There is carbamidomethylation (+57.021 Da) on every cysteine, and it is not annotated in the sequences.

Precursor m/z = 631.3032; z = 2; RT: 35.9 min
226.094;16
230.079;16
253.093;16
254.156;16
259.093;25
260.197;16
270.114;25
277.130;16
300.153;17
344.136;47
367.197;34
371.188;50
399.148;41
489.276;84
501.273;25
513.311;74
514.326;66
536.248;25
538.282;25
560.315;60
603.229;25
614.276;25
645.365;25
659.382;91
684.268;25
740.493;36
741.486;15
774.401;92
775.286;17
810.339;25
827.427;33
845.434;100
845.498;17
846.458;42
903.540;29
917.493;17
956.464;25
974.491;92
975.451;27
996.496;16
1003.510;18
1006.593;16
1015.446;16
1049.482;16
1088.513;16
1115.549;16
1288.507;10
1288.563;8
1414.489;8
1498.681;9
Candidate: ESAEADVASLNR
How sure: near certain
Alternatives: none found
Modified residues: none; Molecular formula: C50H84N16O22; Theoretical neutral mass: 1260.5946 Da; Error: -2.2 ppm; Bonds covered: 6 of 11; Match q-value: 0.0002; Precursor neutral mass: 1260.592 Da
Peak assignments: 399.148 b4-H2O; 489.276 y4; 560.315 y5; 603.229 b6; 659.382 y6; 774.401 y7; 827.427 y8-H2O; 845.434 y8; 956.464 y9-H2O; 974.491 y9; 1115.549 y11-NH3

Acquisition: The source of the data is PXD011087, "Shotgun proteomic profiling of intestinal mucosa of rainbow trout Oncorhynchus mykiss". Species sampled: Oncorhynchus mykiss. Sample conditions: material: posterior intestinal mucosa; treatment: Yersinia ruckeri biotype 2 (A7959-11) bath exposure; time: 3 days post exposure; extract: FASP tryptic digest. Proteolytic enzyme: trypsin. Instrument for these spectra: TripleTOF 5600.